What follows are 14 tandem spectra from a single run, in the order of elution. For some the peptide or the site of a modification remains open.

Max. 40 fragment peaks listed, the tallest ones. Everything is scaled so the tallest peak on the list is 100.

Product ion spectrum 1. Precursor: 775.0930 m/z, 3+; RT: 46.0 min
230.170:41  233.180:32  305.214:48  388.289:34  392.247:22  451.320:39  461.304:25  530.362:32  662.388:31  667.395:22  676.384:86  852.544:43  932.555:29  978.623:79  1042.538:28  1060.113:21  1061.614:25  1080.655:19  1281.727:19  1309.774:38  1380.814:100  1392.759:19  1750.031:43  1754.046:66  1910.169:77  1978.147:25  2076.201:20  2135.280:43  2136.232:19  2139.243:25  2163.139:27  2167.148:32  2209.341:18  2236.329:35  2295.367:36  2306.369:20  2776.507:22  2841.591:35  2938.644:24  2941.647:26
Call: (tmtpro)-K(tmtpro)N(deam)IDSNPYDTDK(tmtpro), probability 65%; else something unlisted, probability 35%
Peaks accounted for:
| m/z | ion |
|---|---|
| 451.320 | y1+ |
| 667.395 | y3+ |
| 1042.538 | y6+ |
| 852.544 | b2+ |
| 1080.655 | b4+ |
| 1281.727 | b6+ |
| 305.214 | whole tag |

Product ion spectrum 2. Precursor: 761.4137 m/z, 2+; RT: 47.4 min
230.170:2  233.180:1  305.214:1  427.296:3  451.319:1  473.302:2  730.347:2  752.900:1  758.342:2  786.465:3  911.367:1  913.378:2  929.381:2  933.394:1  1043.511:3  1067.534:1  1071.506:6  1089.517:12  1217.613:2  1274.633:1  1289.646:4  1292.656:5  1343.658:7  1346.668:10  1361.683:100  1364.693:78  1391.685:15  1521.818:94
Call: (tmtpro)-GMNEALEK(tmtpro) with a sodium ion in place of a proton (+21.982 Da) (unlocalised), probability 30%; else something unlisted, probability 70%
Peaks accounted for:
| m/z | ion |
|---|---|
| 451.319 | y1+ |
| 786.465 | y4+ |
| 1071.506 | b7+ |
| 1043.511 | a7+ |
| 752.900 | precursor-NH3++ |
| 1521.818 | precursor+ |
| 305.214 | whole tag |

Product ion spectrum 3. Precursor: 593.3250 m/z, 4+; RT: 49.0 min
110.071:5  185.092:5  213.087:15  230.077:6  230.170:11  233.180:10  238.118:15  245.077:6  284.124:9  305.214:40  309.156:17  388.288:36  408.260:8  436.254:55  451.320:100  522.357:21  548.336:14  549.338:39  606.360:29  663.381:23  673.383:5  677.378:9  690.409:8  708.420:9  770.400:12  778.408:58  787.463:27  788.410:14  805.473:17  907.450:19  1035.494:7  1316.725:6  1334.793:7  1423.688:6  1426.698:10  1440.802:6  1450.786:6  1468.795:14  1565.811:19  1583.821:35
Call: (tmtpro)-MLGGDEEK(tmtpro)D(-h2o)PDAAK(tmtpro), probability 60%; else (tmtpro)-MLGGDEE(-h2o)K(tmtpro)DPDAAK(tmtpro), probability 20%; else (tmtpro)-MLGGDEEK(tmtpro)DPD(-h2o)AAK(tmtpro), probability 10%
Same sequence; the site is what is uncertain.
Peaks accounted for (best match):
| m/z | ion |
|---|---|
| 451.320 | y1+ |
| 522.357 | y2+ |
| 708.420 | y4+ |
| 805.473 | y5+ |
| 1334.793 | y7+ |
| 436.254 | b1+ |
| 549.338 | b2+ |
| 606.360 | b3+ |
| 663.381 | b4+ |
| 778.408 | b5+ |
| 907.450 | b6+ |
| 1468.795 | b8+ |
| 1565.811 | b9+ |
| 690.409 | y4-H2O+ |
| 787.463 | y5-H2O+ |
| 1450.786 | b8-H2O+ |
| 408.260 | a1+ |
| 1440.802 | a8+ |
| 185.092 | internal PD-CO |
| 213.087 | internal PD |
| 230.077 | internal GGD |
| 245.077 | internal DE |
| 284.124 | internal PDA |
| 788.410 | internal EEK(tmtpro)D(-h2o) |
| 305.214 | whole tag |

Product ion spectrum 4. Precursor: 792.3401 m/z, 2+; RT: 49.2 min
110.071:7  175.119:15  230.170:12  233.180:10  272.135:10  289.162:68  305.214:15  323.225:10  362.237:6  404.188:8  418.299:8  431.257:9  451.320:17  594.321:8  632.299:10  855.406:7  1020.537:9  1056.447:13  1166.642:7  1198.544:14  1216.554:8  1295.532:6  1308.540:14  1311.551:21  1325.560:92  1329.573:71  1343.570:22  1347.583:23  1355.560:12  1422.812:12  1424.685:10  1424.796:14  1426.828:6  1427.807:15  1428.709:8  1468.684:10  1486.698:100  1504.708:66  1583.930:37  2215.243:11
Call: (tmtpro)-GS(ph)YMEVEDNR, probability 95%
Matched intensity: 18%; Cleavages seen: 5 of 9
Peaks accounted for:
| m/z | ion |
|---|---|
| 175.119 | y1+ |
| 289.162 | y2+ |
| 404.188 | y3+ |
| 632.299 | y5+ |
| 362.237 | b1+ |
| 272.135 | y2-NH3+ |
| 431.257 | b2-H3PO4+ |
| 594.321 | b3-H3PO4+ |
| 305.214 | whole tag |

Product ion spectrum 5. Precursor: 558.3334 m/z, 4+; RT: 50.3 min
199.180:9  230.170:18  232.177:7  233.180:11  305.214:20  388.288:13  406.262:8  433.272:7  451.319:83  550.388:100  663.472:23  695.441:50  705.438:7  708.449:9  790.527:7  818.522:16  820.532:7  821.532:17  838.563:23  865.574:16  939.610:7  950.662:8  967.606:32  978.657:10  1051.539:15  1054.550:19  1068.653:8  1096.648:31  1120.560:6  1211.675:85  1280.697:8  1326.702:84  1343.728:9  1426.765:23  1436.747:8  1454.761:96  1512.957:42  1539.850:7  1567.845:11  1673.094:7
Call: (tmtpro)-TK(tmtpro)EEDN(deam)QLIVK(tmtpro), probability 95%
Matched intensity: 69%; Cleavages seen: 10 of 10
Peaks accounted for:
| m/z | ion |
|---|---|
| 451.319 | y1+ |
| 550.388 | y2+ |
| 663.472 | y3+ |
| 406.262 | b1+ |
| 838.563 | b2+ |
| 967.606 | b3+ |
| 1096.648 | b4+ |
| 1211.675 | b5+ |
| 1326.702 | b6+ |
| 1454.761 | b7+ |
| 1567.845 | b8+ |
| 821.532 | b2-NH3+ |
| 1436.747 | b7-H2O+ |
| 939.610 | a3+ |
| 1068.653 | a4+ |
| 1426.765 | a7+ |
| 1539.850 | a8+ |
| 305.214 | whole tag |

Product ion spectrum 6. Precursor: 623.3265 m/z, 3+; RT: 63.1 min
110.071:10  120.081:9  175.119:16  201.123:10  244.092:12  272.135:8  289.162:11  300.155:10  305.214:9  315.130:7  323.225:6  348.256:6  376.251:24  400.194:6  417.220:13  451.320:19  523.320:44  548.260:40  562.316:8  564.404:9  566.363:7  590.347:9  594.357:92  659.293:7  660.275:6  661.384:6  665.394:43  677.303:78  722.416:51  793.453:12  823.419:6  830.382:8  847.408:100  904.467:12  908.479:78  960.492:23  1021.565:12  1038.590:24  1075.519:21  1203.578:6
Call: (tmtpro)-AFAAGADIK(ac)EMQNR, probability 90%
Matched intensity: 86%; Cleavages seen: 13 of 13
Peaks accounted for:
| m/z | ion |
|---|---|
| 175.119 | y1+ |
| 289.162 | y2+ |
| 417.220 | y3+ |
| 548.260 | y4+ |
| 677.303 | y5+ |
| 847.408 | y6+ |
| 960.492 | y7+ |
| 1075.519 | y8+ |
| 1203.578 | y10+ |
| 376.251 | b1+ |
| 523.320 | b2+ |
| 594.357 | b3+ |
| 665.394 | b4+ |
| 722.416 | b5+ |
| 793.453 | b6+ |
| 908.479 | b7+ |
| 1021.565 | b8+ |
| 272.135 | y2-NH3+ |
| 400.194 | y3-NH3+ |
| 659.293 | y5-H2O+ |
| 660.275 | y5-NH3+ |
| 830.382 | y6-NH3+ |
| 348.256 | a1+ |
| 566.363 | a3+ |
| 244.092 | internal GAD |
| 300.155 | internal K(ac)E |
| 315.130 | internal AGAD |
| 120.081 | imm F |
| 305.214 | whole tag |

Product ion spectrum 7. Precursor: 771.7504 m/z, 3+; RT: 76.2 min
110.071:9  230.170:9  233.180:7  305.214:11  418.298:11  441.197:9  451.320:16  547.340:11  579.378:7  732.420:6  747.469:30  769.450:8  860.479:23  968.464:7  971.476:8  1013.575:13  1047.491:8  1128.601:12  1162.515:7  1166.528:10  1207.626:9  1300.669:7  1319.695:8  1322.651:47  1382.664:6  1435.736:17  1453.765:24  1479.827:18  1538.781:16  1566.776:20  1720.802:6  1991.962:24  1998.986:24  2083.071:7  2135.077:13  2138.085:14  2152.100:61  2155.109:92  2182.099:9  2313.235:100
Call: (tmtpro)-LEQGQPIDDLMPAQK(tmtpro) with a sodium ion in place of a proton (+21.982 Da) (unlocalised), probability 90%
Peaks accounted for:
| m/z | ion |
|---|---|
| 451.320 | y1+ |
| 579.378 | y2+ |
| 747.469 | y4+ |
| 1128.601 | y7+ |
| 1453.765 | y10+ |
| 418.298 | b1+ |
| 547.340 | b2+ |
| 732.420 | b4+ |
| 860.479 | b5+ |
| 1322.651 | b9+ |
| 1435.736 | b10+ |
| 1566.776 | b11+ |
| 1538.781 | a11+ |
| 2313.235 | precursor+ |
| 305.214 | whole tag |

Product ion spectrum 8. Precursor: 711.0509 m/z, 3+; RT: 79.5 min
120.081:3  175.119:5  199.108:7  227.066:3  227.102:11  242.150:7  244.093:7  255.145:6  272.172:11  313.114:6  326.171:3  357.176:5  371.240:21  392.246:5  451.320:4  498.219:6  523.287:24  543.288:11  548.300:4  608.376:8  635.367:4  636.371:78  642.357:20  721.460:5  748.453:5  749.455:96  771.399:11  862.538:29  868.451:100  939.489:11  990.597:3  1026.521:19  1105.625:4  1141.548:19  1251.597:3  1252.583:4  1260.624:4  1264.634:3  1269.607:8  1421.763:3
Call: (tmtpro)-SMIILQDSAPEVGDVPR, probability 99%
Matched intensity: 93%; Cleavages seen: 15 of 16
Peaks accounted for:
| m/z | ion |
|---|---|
| 175.119 | y1+ |
| 272.172 | y2+ |
| 371.240 | y3+ |
| 543.288 | y5+ |
| 642.357 | y6+ |
| 771.399 | y7+ |
| 868.451 | y8+ |
| 939.489 | y9+ |
| 1026.521 | y10+ |
| 1141.548 | y11+ |
| 1269.607 | y12+ |
| 392.246 | b1+ |
| 523.287 | b2+ |
| 636.371 | b3+ |
| 749.455 | b4+ |
| 862.538 | b5+ |
| 990.597 | b6+ |
| 1105.625 | b7+ |
| 255.145 | y2-NH3+ |
| 1251.597 | y12-H2O+ |
| 1252.583 | y12-NH3+ |
| 608.376 | a3+ |
| 721.460 | a4+ |
| 199.108 | internal PE-CO |
| 227.102 | internal PE |
| 242.150 | internal LQ |
| 244.093 | internal QD |
| 326.171 | internal PEV |
| 357.176 | internal LQD |
| 498.219 | internal PEVGD |

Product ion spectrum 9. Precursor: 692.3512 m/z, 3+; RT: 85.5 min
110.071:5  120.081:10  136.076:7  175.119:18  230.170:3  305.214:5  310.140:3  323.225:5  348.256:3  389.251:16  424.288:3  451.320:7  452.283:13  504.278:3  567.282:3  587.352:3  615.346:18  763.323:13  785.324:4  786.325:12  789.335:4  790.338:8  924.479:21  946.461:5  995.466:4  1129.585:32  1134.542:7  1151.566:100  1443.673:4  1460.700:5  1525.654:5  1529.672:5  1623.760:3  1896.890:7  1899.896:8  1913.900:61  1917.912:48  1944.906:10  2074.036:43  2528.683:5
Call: (tmtpro)-FYPPDPAQLSEDITR with a sodium ion in place of a proton (+21.982 Da) (unlocalised), probability 40%; else something unlisted, probability 60%
Peaks accounted for:
| m/z | ion |
|---|---|
| 175.119 | y1+ |
| 389.251 | y3+ |
| 504.278 | y4+ |
| 1129.585 | y10+ |
| 1460.700 | y13+ |
| 1623.760 | y14+ |
| 452.283 | b1+ |
| 615.346 | b2+ |
| 946.461 | b5+ |
| 1443.673 | y13-NH3+ |
| 424.288 | a1+ |
| 587.352 | a2+ |
| 120.081 | imm F |
| 136.076 | imm Y |
| 305.214 | whole tag |

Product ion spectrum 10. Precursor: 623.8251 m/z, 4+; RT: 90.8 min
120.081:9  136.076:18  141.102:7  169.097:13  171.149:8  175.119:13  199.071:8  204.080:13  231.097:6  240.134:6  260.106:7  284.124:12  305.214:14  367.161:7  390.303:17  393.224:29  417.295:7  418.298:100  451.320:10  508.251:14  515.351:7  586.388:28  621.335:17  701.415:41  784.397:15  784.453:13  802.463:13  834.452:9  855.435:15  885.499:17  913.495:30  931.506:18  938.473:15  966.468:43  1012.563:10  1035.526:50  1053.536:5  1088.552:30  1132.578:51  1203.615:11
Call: unknown

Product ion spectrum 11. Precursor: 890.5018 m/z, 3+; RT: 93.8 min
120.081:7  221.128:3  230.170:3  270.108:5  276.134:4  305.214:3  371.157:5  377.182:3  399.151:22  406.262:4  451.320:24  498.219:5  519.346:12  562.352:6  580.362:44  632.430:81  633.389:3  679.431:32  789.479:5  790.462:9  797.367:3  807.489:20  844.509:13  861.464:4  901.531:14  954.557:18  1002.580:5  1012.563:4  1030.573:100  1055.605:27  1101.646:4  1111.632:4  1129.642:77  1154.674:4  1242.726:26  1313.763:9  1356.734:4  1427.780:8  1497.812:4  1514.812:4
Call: (tmtpro)-TILPDGEVIADSVTFQVEK(tmtpro), probability 99%
Matched intensity: 96%; Cleavages seen: 16 of 18
Peaks accounted for:
| m/z | ion |
|---|---|
| 451.320 | y1+ |
| 580.362 | y2+ |
| 679.431 | y3+ |
| 807.489 | y4+ |
| 954.557 | y5+ |
| 1055.605 | y6+ |
| 1154.674 | y7+ |
| 1356.734 | y9+ |
| 1427.780 | y10+ |
| 406.262 | b1+ |
| 519.346 | b2+ |
| 632.430 | b3+ |
| 844.509 | b5+ |
| 901.531 | b6+ |
| 1030.573 | b7+ |
| 1129.642 | b8+ |
| 1242.726 | b9+ |
| 1313.763 | b10+ |
| 562.352 | y2-H2O+ |
| 789.479 | y4-H2O+ |
| 790.462 | y4-NH3+ |
| 1012.563 | b7-H2O+ |
| 1111.632 | b8-H2O+ |
| 1497.812 | b12-H2O+ |
| 1002.580 | a7+ |
| 1101.646 | a8+ |
| 270.108 | internal PDG |
| 276.134 | internal FQ |
| 377.182 | internal TFQ |
| 399.151 | internal PDGE |
| 498.219 | internal PDGEV |
| 120.081 | imm F |
| 305.214 | whole tag |

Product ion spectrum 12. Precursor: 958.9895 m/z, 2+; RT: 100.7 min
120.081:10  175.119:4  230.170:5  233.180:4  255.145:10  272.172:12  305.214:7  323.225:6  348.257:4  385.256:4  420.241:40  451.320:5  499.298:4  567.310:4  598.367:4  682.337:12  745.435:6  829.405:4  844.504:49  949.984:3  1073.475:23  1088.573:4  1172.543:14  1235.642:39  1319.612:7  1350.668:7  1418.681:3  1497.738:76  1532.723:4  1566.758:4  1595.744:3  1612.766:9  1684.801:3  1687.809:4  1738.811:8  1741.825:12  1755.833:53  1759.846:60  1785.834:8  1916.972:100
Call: (tmtpro)-N(deam)FDFEDVFVNIPR, probability 99%
Matched intensity: 71%; Cleavages seen: 11 of 12
Peaks accounted for:
| m/z | ion |
|---|---|
| 175.119 | y1+ |
| 272.172 | y2+ |
| 385.256 | y3+ |
| 499.298 | y4+ |
| 598.367 | y5+ |
| 745.435 | y6+ |
| 844.504 | y7+ |
| 1088.573 | y9+ |
| 1235.642 | y10+ |
| 1350.668 | y11+ |
| 1497.738 | y12+ |
| 420.241 | b1+ |
| 567.310 | b2+ |
| 682.337 | b3+ |
| 829.405 | b4+ |
| 1073.475 | b6+ |
| 1172.543 | b7+ |
| 1319.612 | b8+ |
| 1418.681 | b9+ |
| 1532.723 | b10+ |
| 255.145 | y2-NH3+ |
| 949.984 | precursor-H2O++ |
| 1916.972 | precursor+ |
| 120.081 | imm F |
| 305.214 | whole tag |

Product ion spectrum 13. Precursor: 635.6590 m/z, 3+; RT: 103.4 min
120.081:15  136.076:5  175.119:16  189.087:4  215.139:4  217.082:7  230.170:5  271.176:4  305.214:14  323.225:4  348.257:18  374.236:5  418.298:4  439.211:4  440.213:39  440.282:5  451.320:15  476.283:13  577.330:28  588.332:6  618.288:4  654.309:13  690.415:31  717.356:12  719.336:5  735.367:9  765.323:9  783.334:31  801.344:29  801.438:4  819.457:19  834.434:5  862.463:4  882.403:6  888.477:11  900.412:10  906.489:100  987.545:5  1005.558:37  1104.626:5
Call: (tmtpro)-C(triox)VDMVVSELTSTIR, probability 85%; else something unlisted, probability 15%
Matched intensity: 66%; Cleavages seen: 8 of 13
Peaks accounted for:
| m/z | ion |
|---|---|
| 175.119 | y1+ |
| 476.283 | y4+ |
| 577.330 | y5+ |
| 690.415 | y6+ |
| 819.457 | y7+ |
| 906.489 | y8+ |
| 1005.558 | y9+ |
| 1104.626 | y10+ |
| 801.344 | b4+ |
| 900.412 | b5+ |
| 271.176 | y2-NH3+ |
| 888.477 | y8-H2O+ |
| 987.545 | y9-H2O+ |
| 783.334 | b4-H2O+ |
| 882.403 | b5-H2O+ |
| 189.087 | internal TS |
| 215.139 | internal LT |
| 217.082 | internal SE |
| 305.214 | whole tag |

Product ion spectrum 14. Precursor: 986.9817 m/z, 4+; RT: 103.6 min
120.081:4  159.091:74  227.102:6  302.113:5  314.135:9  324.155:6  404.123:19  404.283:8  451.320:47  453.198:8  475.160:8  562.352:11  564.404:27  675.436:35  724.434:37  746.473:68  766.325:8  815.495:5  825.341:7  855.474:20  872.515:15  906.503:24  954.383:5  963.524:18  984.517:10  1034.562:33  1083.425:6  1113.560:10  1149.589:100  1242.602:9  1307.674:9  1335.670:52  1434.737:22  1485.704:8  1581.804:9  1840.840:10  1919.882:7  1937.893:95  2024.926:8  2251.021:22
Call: (tmtpro)-VSALAC(cam)GADWVFLPESPPEEGWEEEMC(cam)LK(tmtpro), probability 99%
Matched intensity: 94%; Cleavages seen: 23 of 28
Peaks accounted for:
| m/z | ion |
|---|---|
| 451.320 | y1+ |
| 564.404 | y2+ |
| 724.434 | y3+ |
| 855.474 | y4+ |
| 984.517 | y5+ |
| 1113.560 | y6+ |
| 1242.602 | y7+ |
| 1485.704 | y9+ |
| 1840.840 | y12+ |
| 1937.893 | y13+ |
| 2024.926 | y14+ |
| 2251.021 | y16+ |
| 404.283 | b1+ |
| 562.352 | b3+ |
| 675.436 | b4+ |
| 746.473 | b5+ |
| 906.503 | b6+ |
| 963.524 | b7+ |
| 1034.562 | b8+ |
| 1149.589 | b9+ |
| 1335.670 | b10+ |
| 1434.737 | b11+ |
| 1581.804 | b12+ |
| 1919.882 | y13-H2O+ |
| 1307.674 | a10+ |
| 227.102 | internal PE |
| 302.113 | internal DW |
| 314.135 | internal PES |
| 324.155 | internal PPE |
| 404.123 | internal C(cam)GAD |
| 453.198 | internal PPEE |
| 120.081 | imm F |
| 159.091 | imm W |

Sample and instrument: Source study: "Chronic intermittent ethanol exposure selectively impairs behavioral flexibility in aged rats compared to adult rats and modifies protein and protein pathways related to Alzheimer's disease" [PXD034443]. Taxonomy: Rattus norvegicus. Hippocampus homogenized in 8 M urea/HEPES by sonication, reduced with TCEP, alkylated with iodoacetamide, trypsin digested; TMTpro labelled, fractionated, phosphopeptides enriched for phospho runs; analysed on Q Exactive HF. Conditions of this sample: material: hippocampus; time: aged (70 weeks old at start); tmt mix: ethanol gavage and water gavage rats; fraction: 23. Enzyme used for proteolysis: trypsin. Acquisition was done on Q Exactive HF.